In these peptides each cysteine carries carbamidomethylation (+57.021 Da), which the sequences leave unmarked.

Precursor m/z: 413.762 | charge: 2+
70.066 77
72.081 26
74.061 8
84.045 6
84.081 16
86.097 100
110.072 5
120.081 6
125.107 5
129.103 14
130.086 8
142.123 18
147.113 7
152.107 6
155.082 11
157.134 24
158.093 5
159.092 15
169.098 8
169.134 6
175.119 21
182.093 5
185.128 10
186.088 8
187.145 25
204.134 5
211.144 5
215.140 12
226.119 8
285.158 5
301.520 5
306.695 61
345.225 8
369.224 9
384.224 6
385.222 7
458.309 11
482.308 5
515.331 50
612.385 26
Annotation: {"y1 +R": 175.119, "y4 +AVL": 458.309, "y5 +G": 515.331, "y6 +P": 612.385, "y6 2+": 306.695, "b2 +LT": 215.140, "y1-NH3": 158.093, "a2": 187.145, "int(PG)": 155.082, "int(PGA)": 226.119, "P immonium": 70.066, "V immonium": 72.081, "T immonium": 74.061, "L/I immonium": 86.097}
Potential peptides: {"LTPGAVLR": "almost certain, 99%"}
Mods: none
Molecular formula: C37H67N11O10
Theoretical neutral mass: 825.5072 Da
Protein: Protein kinase family protein (OGH68_18570, A0ABY6I8F3)

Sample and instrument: The sample was sourced from Streptomyces peucetius subsp. caesius. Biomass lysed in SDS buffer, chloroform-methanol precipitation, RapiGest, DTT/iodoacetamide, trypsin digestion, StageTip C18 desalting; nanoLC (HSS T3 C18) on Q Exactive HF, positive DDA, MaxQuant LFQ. The digesting enzyme was trypsin. Note that the data were acquired on Q Exactive HF with HCD fragmentation.